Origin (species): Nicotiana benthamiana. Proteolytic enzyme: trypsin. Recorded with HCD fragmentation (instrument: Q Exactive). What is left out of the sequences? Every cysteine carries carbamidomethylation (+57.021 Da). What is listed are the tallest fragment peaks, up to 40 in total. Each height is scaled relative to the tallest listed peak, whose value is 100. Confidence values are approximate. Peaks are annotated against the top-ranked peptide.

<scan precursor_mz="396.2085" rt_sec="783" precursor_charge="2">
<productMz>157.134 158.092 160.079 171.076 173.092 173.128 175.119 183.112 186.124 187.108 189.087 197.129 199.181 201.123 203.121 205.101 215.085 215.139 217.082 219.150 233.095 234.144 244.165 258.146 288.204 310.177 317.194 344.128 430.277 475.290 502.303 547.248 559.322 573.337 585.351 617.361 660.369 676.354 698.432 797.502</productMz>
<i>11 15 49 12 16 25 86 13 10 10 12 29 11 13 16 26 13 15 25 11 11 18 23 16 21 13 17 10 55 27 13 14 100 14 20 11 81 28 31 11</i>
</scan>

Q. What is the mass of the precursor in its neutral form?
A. Applying (m/z − 1.00728) × 2 yields 790.402 Da.

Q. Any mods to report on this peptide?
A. No.

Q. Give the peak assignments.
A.
y1-NH3 158.092
y1 175.119
a2 205.101
b2-H2O 215.085
b2 233.095
y3 317.194
b3-H2O 344.128
y4 430.277
y5 559.322
y6 660.369

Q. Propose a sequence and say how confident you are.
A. MTELAAR (0.99)

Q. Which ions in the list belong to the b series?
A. b2.

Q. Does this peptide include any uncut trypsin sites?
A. Zero missed sites.

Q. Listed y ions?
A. y1, y3, y4, y5 and y6.